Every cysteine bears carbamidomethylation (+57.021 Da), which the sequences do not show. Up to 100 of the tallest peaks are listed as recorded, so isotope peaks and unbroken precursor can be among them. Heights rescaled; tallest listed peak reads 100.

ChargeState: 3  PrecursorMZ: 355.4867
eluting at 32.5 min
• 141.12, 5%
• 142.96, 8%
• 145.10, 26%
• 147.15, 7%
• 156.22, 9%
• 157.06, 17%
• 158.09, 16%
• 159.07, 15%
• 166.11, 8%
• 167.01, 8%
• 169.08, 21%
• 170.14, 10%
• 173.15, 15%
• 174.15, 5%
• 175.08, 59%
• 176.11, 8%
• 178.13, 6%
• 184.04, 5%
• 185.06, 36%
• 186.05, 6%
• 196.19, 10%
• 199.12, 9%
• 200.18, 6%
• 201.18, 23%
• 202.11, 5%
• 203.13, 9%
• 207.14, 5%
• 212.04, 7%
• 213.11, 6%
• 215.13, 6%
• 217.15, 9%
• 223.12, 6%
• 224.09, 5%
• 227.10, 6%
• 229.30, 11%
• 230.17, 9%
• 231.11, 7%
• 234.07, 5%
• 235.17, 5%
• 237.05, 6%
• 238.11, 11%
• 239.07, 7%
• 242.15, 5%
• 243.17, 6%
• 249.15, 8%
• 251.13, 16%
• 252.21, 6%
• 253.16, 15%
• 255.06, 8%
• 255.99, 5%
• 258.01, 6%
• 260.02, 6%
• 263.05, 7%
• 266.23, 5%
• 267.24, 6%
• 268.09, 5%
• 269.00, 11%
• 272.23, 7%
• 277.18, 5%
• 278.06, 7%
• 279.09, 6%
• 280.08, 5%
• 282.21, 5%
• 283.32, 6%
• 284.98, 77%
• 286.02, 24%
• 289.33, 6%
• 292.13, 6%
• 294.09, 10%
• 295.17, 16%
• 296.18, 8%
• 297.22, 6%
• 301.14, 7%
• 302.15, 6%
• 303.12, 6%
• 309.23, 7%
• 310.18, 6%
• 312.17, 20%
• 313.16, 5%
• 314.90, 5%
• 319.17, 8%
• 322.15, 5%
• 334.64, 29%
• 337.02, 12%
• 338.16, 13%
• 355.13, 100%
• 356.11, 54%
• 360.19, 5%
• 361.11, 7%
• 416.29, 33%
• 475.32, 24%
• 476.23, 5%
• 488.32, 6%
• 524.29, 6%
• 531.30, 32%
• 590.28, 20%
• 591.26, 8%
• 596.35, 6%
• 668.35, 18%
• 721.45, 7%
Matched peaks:
| m/z | ion |
|---|---|
| 175.08 | y1 |
| 312.17 | y2 |
| 475.32 | y3 |
| 361.11 | y5++ |
| 203.13 | a2 |
| 238.11 | b4++ or y3++ |
| 590.28 | y4 or b5 |
| 476.23 | y3 13C |
Candidates:
1. DDLMDYHR, confident, 99%
Modified residues: none | Theoretical neutral mass: 1063.4393 Da | Precursor mass error: -1.0 ppm | Explained intensity: 13% | Bonds covered: 4 of 7 | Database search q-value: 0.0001 | Source protein: Pleckstrin homology-like domain family B member 2 (PHLDB2, Q86SQ0) | Position in protein: 423-430 | Precursor neutral mass: 1063.438 Da | Order taken from the database: D1-L3, M4-D5

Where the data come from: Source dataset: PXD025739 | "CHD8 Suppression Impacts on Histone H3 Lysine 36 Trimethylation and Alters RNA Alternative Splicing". The sample is from Homo sapiens. The proteins underwent trypsin digestion. Instrument: Orbitrap Fusion; fragmentation: HCD. Fragments were measured at unit resolution, so match them within 0.5 m/z.